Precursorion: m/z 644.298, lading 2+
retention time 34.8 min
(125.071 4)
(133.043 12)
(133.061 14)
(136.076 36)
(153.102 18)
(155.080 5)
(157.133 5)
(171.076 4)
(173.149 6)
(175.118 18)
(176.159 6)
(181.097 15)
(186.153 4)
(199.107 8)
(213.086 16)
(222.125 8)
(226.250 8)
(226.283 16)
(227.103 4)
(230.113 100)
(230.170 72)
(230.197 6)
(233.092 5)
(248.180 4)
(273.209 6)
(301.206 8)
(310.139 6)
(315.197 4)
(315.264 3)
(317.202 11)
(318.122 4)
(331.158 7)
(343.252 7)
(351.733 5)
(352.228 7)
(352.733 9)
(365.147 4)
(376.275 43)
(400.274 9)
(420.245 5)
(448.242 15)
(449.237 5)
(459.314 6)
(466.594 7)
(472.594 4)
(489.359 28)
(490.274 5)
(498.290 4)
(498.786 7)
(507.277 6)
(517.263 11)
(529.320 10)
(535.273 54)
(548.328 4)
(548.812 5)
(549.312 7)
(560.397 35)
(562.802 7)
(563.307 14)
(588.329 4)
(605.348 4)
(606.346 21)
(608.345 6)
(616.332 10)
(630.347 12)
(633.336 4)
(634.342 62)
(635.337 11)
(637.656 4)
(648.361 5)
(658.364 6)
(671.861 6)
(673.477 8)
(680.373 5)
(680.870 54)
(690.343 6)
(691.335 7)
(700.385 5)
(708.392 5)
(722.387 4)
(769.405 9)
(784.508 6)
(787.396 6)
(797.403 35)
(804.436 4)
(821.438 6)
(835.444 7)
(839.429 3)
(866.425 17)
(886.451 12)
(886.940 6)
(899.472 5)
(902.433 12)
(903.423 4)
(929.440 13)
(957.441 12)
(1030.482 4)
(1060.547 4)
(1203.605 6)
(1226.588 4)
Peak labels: 133.043 (immonium C(cam)), 133.061 (y1), 136.076 (immonium Y), 213.086 (y2-NH3), 230.113 (y2), 230.170 (cleaved tag), 317.202 (b1), 331.158 (y3), 420.245 (a2), 448.242 (b2), 507.277 (a3), 517.263 (b3-H2O), 535.273 (b3), 606.346 (a4), 616.332 (b4-H2O), 634.342 (b4), 769.405 (a5), 797.403 (b5), 929.440 (a6), 957.441 (b6)
Top candidate: [TMT6plex]-SMSVYC[Carbamidomethyl]TPN
Confidence in the match: 0.99
Close rivals: none
Mods: a TMT 6/10/11-plex tag on the N-terminus and carbamidomethylation on C6; Chemical formula: C51[13C]4H87N12[15N]O18S2; Share of listed intensity explained: 44%; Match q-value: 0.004; Protein: Sarcoplasmic/endoplasmic reticulum calcium ATPase 2 (ATP2A2, P16615); Position in protein: 493-501; Species: Homo sapiens; Neutral mass: 1286.581 Da; Cleavage: one end was not made by the enzyme; Order taken from the database: none

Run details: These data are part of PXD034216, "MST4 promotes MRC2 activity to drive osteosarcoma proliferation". The analysed material came from Homo sapiens. Recorded for this sample: strain: SaOS-2; material: osteosarcoma cells; tmt mix: MST4 overexpression and empty vector control, three replicates each. Proteins were digested with trypsin. MS/MS on Orbitrap Fusion, fragmentation by HCD.